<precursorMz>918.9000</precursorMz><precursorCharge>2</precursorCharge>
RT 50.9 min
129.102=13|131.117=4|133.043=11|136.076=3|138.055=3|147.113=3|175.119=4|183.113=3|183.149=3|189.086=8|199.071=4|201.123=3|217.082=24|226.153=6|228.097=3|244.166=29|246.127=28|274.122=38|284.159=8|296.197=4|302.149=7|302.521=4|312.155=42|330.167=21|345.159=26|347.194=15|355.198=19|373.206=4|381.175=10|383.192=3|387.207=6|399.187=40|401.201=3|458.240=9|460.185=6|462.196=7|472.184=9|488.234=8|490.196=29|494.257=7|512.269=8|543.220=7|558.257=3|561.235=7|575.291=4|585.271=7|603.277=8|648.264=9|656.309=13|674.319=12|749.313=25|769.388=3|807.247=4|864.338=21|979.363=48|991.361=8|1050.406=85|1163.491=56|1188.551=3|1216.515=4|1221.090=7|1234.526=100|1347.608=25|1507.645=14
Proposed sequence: DTIC[+57.0215]IALADDTC[+57.0215]DEPK
Confidence: 0.99
Elemental formula: C74H121N19O31S2 | Monoisotopic mass: 1835.7917 Da | Matched intensity: 80% | Bonds covered: 14 of 15 | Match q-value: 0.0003
Fragment matches:
129.102=13 = y1-H2O|131.117=4 = ?|133.043=11 = imm C(cam)|136.076=3 = ?|138.055=3 = ?|147.113=3 = y1|175.119=4 = ?|183.113=3 = ?|183.149=3 = ?|189.086=8 = a2|199.071=4 = b2-H2O|201.123=3 = ?|217.082=24 = b2|226.153=6 = y2-H2O|228.097=3 = ?|244.166=29 = y2|246.127=28 = internal IC[+57.0215]-CO|274.122=38 = internal IC[+57.0215]|284.159=8 = ?|296.197=4 = ?|302.149=7 = ?|302.521=4 = ?|312.155=42 = b3-H2O|330.167=21 = b3|345.159=26 = internal C[+57.0215]IA|347.194=15 = ?|355.198=19 = y3-H2O|373.206=4 = y3|381.175=10 = ?|383.192=3 = ?|387.207=6 = internal IC[+57.0215]I|399.187=40 = ?|401.201=3 = ?|458.240=9 = internal IC[+57.0215]IA|460.185=6 = ?|462.196=7 = ?|472.184=9 = b4-H2O|488.234=8 = y4|490.196=29 = b4|494.257=7 = ?|512.269=8 = ?|543.220=7 = ?|558.257=3 = ?|561.235=7 = ?|575.291=4 = ?|585.271=7 = b5-H2O|603.277=8 = b5|648.264=9 = y5|656.309=13 = b6-H2O|674.319=12 = b6|749.313=25 = y6|769.388=3 = b7-H2O|807.247=4 = ?|864.338=21 = y7|979.363=48 = y8|991.361=8 = ?|1050.406=85 = y9|1163.491=56 = y10|1188.551=3 = ?|1216.515=4 = y11-H2O|1221.090=7 = ?|1234.526=100 = y11|1347.608=25 = y12|1507.645=14 = y13

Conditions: Proteins were digested with trypsin. Recorded on Q Exactive HF.